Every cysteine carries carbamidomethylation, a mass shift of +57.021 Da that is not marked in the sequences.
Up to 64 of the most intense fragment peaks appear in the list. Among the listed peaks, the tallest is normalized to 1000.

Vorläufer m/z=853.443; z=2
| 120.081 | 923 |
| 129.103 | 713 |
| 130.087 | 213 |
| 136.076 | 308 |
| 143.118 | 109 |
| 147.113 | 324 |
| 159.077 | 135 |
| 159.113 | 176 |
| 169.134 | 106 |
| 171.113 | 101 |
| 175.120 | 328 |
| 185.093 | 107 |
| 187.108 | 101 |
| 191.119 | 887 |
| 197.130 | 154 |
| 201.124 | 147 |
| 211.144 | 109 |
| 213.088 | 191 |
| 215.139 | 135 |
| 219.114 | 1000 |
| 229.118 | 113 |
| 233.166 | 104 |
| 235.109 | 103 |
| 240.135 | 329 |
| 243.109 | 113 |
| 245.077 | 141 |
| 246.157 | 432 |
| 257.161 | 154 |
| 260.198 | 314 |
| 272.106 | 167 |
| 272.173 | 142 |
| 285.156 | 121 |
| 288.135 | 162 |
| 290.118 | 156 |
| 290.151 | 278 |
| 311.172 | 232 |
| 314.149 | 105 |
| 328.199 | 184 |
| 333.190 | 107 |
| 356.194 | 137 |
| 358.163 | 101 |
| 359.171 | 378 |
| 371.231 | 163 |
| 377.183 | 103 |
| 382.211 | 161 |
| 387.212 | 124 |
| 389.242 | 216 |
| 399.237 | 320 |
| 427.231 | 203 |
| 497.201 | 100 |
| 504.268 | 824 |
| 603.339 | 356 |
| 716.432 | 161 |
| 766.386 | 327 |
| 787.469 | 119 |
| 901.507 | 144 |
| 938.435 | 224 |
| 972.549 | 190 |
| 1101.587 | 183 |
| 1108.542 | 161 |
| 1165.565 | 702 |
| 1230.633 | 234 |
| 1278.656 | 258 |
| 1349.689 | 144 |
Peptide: AFASVEEANALVN[Deamidated]EIK
Match probability: 0.99
Mods: deamidation on N13
Protein match: Uncharacterized protein (KsCSTR_14590, Q1Q1C8)
Location: 62-77
Protein's organism: Kuenenia stuttgartiensis
Order not shown by the fragments: A1-F2
Peak labels: 147.11 = y1; 260.20 = y2; 389.24 = y3; 504.27 = y4; 603.34 = y5; 716.43 = y6; 787.47 = y7; 901.51 = y8; 972.55 = y9; 1101.59 = y10; 1230.63 = y11; 219.11 = b2; 290.15 = b3; 377.18 = b4; 129.10 = y1-H2O; 130.09 = y1-NH3; 371.23 = y3-H2O; 359.17 = b4-H2O; 191.12 = a2; 159.08 = internal AS; 159.11 = internal SV-CO; 187.11 = internal SV; 201.12 = internal VE-CO; 229.12 = internal VE; 245.08 = internal N[Deamidated]E; 358.16 = internal VEE; 120.08 = Imm-F

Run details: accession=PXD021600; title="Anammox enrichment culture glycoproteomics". Species listed for the study: Candidatus Kuenenia stuttgartensis and Candidatus Brocadia sapporoensis. Experimental condition: material: enrichment culture biomass. The digest was prepared with trypsin. Instrument: Q Exactive, HCD.